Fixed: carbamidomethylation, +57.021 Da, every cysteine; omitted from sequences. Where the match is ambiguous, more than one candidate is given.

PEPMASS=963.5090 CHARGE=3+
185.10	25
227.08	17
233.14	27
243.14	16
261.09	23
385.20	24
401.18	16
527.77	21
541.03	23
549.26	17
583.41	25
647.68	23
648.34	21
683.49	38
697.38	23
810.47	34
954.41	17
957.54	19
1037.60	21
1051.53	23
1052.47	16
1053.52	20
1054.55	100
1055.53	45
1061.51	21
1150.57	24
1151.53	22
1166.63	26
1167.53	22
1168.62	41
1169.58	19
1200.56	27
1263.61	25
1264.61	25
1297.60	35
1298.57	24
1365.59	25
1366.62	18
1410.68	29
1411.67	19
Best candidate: LGDPAEYAHLVQAIIENPFLNGEVIR(+10)
How sure: 99%
Error: -1.9 ppm
Explained intensity: 67%
Bonds covered: 12 of 25
From protein: 3-hydroxyacyl-CoA dehydrogenase type-2 (HSD17B10, Q99714)
Protein positions: 227-252
Measured neutral mass: 2887.505 Da
Annotated peaks:
- 185.10: y1
- 527.77: y9^2+
- 583.41: y5 or b6
- 647.68: b12^2+
- 683.49: b13^2+
- 697.38: y6
- 810.47: y7
- 954.41: b9
- 957.54: y8
- 1037.60: y9-17
- 1054.55: y9
- 1055.53: y9 13C
- 1150.57: y10-18
- 1151.53: y10-18 13C
- 1166.63: b11
- 1167.53: b11 13C
- 1168.62: y10
- 1169.58: y10 13C
- 1297.60: y11
- 1298.57: y11 13C
- 1365.59: b13
- 1366.62: b13 13C
- 1410.68: y12
- 1411.67: y12 13C

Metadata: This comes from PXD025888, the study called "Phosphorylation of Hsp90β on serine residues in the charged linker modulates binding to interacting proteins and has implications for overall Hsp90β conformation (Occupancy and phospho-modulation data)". Sample source (organism): Homo sapiens. Which instrument? Orbitrap Fusion. Fragment m/z values are accurate only to about 0.5.